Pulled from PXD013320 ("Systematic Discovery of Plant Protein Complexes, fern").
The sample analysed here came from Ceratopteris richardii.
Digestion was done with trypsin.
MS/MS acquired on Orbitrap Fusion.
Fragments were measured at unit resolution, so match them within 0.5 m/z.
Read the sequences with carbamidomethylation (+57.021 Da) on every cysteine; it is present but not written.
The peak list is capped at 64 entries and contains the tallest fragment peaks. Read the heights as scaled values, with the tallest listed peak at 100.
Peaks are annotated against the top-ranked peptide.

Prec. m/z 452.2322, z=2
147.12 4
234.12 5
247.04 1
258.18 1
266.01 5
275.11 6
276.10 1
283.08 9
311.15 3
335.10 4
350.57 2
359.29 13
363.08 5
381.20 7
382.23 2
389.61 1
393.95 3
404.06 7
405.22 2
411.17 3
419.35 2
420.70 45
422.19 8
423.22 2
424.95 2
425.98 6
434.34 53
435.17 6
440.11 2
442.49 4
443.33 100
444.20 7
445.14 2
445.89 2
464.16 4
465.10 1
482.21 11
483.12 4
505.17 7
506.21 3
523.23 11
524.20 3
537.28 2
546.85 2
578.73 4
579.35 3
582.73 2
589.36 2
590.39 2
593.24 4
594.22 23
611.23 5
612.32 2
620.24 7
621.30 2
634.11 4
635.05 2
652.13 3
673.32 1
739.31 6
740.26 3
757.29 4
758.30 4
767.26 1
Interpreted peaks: 147.12 y1 +K | 275.11 y2 +Q | 422.19 y3 +F | 523.23 y4 +T | 620.24 y5 +P | 359.29 y6^2 +P | 381.20 b4 | 482.21 b5 +T | 505.17 y4-18 | 266.01 b3-18 | 363.08 b4-18 | 464.16 b5-18 | 611.23 b6-18 | 739.31 b7-18 | 443.33 prec-18^2 | 382.23 b4 13C | 423.22 y3 13C | 465.10 b5-18 13C | 483.12 b5 13C | 524.20 y4 13C | 612.32 b6-18 13C | 621.30 y5 13C
Top candidate: EGPPTFQK (99%)
Mods: none | Chemical formula: C41H62N10O13 | Share of listed intensity explained: 47% | Observed mass: 902.450 Da